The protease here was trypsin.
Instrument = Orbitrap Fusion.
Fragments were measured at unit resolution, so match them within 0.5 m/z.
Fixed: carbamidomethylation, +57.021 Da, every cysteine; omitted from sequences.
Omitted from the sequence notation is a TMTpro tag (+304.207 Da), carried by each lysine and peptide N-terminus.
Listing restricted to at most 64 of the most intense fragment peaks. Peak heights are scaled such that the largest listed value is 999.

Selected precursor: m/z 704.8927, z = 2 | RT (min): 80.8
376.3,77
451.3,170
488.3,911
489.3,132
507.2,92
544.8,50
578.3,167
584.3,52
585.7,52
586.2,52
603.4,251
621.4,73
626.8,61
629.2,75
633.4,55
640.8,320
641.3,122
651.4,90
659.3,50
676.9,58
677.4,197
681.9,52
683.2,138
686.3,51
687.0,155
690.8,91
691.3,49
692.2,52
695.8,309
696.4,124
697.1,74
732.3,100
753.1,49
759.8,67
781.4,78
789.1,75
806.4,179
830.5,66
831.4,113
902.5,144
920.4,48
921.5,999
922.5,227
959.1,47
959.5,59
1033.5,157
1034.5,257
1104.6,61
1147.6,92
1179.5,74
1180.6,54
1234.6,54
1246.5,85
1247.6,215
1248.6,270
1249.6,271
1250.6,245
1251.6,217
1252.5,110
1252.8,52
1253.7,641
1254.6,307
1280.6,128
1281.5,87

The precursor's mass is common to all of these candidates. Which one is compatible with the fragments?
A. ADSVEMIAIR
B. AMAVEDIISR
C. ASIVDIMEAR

B; AMAVEDIISR. Number of matched b and y ions: 9 for A, 16 for B and 4 for C.

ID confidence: 99%
Assignments: 921.5 b(6), 488.3 y(4), 695.8 parent-H2O(2+), 1034.5 b(7), 603.4 y(5), 922.5 b(6)+i, 677.4 b(4), 806.4 b(5), 578.3 b(3), 1033.5 y(9), 902.5 y(8), 831.4 y(7), 732.3 y(6), 1147.6 b(8), 507.2 b(2), 376.3 b(1), 1234.6 b(9), 586.2 y(5)-NH3, 659.3 b(4)-H2O